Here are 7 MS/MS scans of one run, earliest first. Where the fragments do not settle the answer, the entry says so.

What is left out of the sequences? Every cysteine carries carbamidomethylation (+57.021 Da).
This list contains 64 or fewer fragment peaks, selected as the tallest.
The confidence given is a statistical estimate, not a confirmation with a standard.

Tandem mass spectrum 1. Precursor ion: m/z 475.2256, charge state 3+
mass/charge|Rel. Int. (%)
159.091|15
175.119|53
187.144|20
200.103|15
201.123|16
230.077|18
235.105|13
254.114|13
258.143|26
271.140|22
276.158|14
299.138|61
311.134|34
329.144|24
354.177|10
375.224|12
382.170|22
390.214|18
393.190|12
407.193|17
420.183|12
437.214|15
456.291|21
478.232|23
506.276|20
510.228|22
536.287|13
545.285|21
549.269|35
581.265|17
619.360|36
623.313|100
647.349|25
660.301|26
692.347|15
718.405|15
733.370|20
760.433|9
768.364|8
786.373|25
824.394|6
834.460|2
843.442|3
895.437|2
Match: QAAGAEAFQAAMEK at M+1
Certainty: very high, 99%
Labelled peaks: 549.269: y5, 311.134: b4-NH3, 660.301: y6-NH3, 258.143: y2-H2O, 329.144: int(AGAE), 478.232: y4, 382.170: b5-NH3, 271.140: b3, 510.228: b6-H2O, 581.265: b7-H2O, 407.193: y3, 200.103: b2, 276.158: y2, 254.114: b3-NH3, 824.394: y7, 895.437: y8

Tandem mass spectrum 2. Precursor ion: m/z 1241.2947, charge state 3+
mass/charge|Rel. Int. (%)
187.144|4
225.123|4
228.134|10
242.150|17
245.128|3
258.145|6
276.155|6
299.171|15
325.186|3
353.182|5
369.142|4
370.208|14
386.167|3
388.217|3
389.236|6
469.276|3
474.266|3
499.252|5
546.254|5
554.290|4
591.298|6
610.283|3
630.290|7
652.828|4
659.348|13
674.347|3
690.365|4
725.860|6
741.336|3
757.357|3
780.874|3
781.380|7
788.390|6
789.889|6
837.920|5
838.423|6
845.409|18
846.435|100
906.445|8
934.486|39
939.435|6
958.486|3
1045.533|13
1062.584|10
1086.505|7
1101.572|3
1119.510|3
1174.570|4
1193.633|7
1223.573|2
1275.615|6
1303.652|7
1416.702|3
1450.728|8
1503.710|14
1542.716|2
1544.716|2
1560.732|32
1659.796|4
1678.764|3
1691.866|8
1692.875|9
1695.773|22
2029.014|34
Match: no reliable match

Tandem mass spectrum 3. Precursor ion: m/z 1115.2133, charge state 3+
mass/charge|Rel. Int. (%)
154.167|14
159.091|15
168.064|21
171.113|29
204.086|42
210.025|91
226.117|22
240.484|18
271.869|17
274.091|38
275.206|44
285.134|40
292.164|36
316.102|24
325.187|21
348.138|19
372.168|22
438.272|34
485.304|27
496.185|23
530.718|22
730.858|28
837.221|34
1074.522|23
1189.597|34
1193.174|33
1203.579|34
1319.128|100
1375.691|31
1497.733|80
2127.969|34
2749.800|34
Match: VAFSTSLMVNDEHYHLGPFDENTTVVYKK at M+2
Certainty: low, 55%
Other possibilities: none of these [low, 45%]
Labelled peaks: 1497.733: y13, 275.206: y2, 2127.969: b19-H2O, 438.272: y3, 1203.579: y20 2+, 171.113: b2

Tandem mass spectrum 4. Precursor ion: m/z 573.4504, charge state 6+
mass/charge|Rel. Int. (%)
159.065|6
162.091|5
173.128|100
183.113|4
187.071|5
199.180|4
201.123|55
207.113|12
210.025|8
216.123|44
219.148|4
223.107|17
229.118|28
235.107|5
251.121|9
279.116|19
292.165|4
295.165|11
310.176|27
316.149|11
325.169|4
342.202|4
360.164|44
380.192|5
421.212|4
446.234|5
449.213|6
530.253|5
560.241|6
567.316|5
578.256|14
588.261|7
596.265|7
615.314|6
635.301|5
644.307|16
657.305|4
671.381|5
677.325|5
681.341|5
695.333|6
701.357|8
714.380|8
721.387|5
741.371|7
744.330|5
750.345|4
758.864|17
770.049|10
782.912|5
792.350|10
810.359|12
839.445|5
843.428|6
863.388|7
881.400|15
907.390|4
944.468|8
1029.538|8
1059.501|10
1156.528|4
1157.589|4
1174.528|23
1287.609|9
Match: ELHSEVDAVFSYENHLYMIKDDKVYVYK at M+1
Certainty: high, 85%
Other possibilities: none of these [very low, 15%]
Labelled peaks: 310.176: y2, 881.400: b8, 578.256: b5-H2O, 810.359: b7, 770.049: y18 3+, 792.350: b7-H2O, 1029.538: y8, 596.265: b5, 863.388: b8-H2O, 449.213: b4-H2O, 695.333: b6, 782.912: y12 2+, 380.192: b3, 671.381: y5, 839.445: y13 2+, 677.325: b6-H2O, 292.165: y2-H2O

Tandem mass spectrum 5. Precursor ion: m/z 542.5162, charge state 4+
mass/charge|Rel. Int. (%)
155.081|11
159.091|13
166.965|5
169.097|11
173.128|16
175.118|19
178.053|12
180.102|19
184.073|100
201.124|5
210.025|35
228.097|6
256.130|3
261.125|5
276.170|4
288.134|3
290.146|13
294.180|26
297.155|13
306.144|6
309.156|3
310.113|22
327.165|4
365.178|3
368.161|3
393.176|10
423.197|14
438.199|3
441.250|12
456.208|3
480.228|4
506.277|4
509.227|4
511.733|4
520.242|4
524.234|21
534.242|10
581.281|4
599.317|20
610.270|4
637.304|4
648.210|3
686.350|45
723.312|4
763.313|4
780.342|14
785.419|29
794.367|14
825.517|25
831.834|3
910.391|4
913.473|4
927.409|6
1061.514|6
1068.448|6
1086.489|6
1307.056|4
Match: GDHLWNGFTGPAQVSSAFFK at M+1
Certainty: very high, 99%
Labelled peaks: 686.350: y6, 785.419: y7, 294.180: y2, 310.113: b3, 599.317: y5, 423.197: b4, 780.342: b7, 297.155: int(PAQ), 159.091: W immonium, 441.250: y3, 393.176: int(SSAF), 534.242: b10-H2O 2+, 1068.448: b10-NH3, 306.144: int(GFT), 927.409: b8, 276.170: y2-H2O, 910.391: b8-NH3, 763.313: b7-NH3, 723.312: b6, 913.473: y8, 327.165: int(TGPA), 288.134: int(GFT-H2O), 256.130: int(TGP)

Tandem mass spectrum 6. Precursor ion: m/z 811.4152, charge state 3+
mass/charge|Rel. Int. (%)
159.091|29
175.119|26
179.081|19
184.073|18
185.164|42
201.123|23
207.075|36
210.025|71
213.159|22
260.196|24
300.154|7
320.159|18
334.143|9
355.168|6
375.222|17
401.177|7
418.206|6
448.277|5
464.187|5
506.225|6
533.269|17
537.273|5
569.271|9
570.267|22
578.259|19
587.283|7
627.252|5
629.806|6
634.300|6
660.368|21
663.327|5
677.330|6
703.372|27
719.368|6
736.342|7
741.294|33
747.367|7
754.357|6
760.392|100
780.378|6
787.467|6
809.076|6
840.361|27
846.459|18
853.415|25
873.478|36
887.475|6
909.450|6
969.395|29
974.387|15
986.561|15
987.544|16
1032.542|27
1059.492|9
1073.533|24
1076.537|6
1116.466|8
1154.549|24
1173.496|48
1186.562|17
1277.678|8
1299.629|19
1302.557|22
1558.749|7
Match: HLGFDPSVVSDYQLLGGISEAAR at M+1
Certainty: high, 90%
Labelled peaks: 760.392: y8, 873.478: y9, 703.372: y7, 175.119: y1, 853.415: b8, 1154.549: b11, 570.267: b5, 533.269: y5, 986.561: y10, 1277.678: y12, 1558.749: b14, 736.342: b7-H2O, 418.206: b8-H2O 2+, 754.357: b7

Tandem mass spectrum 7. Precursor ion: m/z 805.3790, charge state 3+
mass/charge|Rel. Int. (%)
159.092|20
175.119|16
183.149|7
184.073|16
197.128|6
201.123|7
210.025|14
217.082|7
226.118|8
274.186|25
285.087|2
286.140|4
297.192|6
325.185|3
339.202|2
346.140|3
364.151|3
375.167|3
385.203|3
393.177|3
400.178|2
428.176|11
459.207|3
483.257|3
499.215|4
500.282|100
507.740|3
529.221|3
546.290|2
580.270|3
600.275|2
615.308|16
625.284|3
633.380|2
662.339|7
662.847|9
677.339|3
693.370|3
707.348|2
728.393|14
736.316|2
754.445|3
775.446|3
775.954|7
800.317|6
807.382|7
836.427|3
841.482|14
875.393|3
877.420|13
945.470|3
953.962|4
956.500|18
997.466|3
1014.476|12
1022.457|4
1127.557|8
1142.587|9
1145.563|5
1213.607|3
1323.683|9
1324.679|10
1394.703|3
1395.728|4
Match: GSFTMFTPSNEAWDLLDPEVR at M+2
Certainty: high, 95%
Labelled peaks: 500.282: y4, 274.186: y2, 159.092: W immonium, 956.500: y8, 175.119: y1, 615.308: y5, 841.482: y7, 728.393: y6, 428.176: int(PSNE), 1142.587: y9, 499.215: int(PSNEA), 286.140: int(TPS), 1213.607: y10, 483.257: y4-NH3, 393.177: b4, 375.167: b4-H2O

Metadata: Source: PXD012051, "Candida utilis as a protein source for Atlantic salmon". The biological source of the sample is Salmo salar. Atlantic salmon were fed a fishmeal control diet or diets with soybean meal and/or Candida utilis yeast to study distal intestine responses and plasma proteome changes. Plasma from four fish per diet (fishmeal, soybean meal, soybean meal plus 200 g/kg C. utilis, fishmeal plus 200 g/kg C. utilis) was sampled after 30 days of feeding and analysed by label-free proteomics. Experimental condition: material: blood plasma. The proteins had been digested by trypsin. Source instrument: Q Exactive.